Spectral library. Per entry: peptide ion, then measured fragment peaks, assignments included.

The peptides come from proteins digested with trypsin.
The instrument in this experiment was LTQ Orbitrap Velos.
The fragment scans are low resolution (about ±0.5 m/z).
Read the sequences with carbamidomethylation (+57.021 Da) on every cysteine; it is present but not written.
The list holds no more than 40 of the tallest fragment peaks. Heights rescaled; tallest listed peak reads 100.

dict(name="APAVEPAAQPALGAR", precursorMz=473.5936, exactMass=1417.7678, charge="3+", masses=[175.13, 200.03, 292.71, 303.13, 354.27, 362.63, 368.17, 416.23, 417.29, 418.29, 420.38, 429.30, 430.25, 443.33, 451.53, 452.87, 454.20, 455.29, 456.25, 457.20, 460.55, 462.52, 463.52, 464.39, 465.28, 487.25, 502.35, 558.69, 559.30, 584.27, 585.28, 586.20, 587.28, 604.62, 636.39, 637.29, 707.32, 708.31, 835.34, 836.34], heights=[7.9, 8.2, 46.3, 15.9, 16.9, 9.8, 10.4, 13.6, 5.6, 49.9, 9.7, 5.2, 41.5, 5.5, 5.5, 7.3, 10.3, 20.4, 15.3, 11.6, 5.6, 6.7, 27.8, 24.6, 13.8, 5.8, 14.2, 7.8, 8.3, 100.0, 23.8, 6.1, 5.3, 14.6, 16.6, 5.2, 16.5, 5.8, 26.1, 9.1], annotation=["y1", "", "y6^2", "y3", "b8^2", "", "", "y4", "", "b9^2", "", "", "", "", "", "", "", "", "", "", "", "", "", "", "", "y5", "b11^2", "", "b12^2", "y6", "y6 isotope", "", "", "", "b7", "b7 isotope", "b8", "b8 isotope", "b9", "b9 isotope"])
Confidence: 99%